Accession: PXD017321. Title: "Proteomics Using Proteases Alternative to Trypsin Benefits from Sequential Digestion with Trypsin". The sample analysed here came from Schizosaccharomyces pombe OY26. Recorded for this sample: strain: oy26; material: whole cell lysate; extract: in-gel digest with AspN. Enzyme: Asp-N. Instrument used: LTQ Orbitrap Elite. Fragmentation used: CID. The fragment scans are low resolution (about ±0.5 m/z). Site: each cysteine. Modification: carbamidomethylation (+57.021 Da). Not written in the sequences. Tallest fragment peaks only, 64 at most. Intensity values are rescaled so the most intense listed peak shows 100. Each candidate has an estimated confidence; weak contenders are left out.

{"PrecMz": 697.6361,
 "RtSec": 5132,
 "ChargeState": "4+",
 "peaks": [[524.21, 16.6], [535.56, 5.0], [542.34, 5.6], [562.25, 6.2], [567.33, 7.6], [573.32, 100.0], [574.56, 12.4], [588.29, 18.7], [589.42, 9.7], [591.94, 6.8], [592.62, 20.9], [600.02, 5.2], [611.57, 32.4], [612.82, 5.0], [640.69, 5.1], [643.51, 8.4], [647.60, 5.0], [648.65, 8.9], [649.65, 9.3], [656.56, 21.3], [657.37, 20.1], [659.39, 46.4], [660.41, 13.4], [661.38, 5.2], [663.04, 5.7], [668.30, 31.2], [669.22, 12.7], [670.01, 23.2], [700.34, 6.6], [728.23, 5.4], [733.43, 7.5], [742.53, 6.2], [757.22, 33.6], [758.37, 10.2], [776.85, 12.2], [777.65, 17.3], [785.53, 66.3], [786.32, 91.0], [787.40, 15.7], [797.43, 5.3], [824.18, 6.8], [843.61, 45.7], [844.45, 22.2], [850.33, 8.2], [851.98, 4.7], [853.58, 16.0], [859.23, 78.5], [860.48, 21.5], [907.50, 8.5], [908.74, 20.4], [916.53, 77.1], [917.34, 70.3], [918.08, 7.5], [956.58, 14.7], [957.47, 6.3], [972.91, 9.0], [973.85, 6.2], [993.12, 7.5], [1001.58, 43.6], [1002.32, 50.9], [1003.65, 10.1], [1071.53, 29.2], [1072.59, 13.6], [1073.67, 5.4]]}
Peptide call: [Acetyl]-SSRTNVVGIDFGNSKTVIAVARNRAI (prob. 90%)
Protein match: Heat shock protein homolog pss1 (pss1, O59838) | Protein positions: 2-27 | Species: Schizosaccharomyces pombe | Precursor neutral mass: 2786.515 Da | Order taken from the database: S1-N5, N13-S14, T16-V20, A21-I26
Peak labels:
* 524.21 = y15+++
* 573.32 = y16+++
* 588.29 = b5
* 589.42 = b5 isotope
* 592.62 = y11++
* 656.56 = y12++
* 668.30 = y19+++
* 700.34 = y6
* 757.22 = y14++
* 785.53 = y15++
* 786.32 = b7
* 787.40 = b7 isotope
* 843.61 = b8
* 844.45 = b8 isotope
* 853.58 = b16++ or y8-NH3
* 859.23 = y16++
* 916.53 = y17++
* 956.58 = b9
* 957.47 = b9 isotope
* 972.91 = y18++
* 1001.58 = y19++
* 1071.53 = b10
* 1072.59 = b10 isotope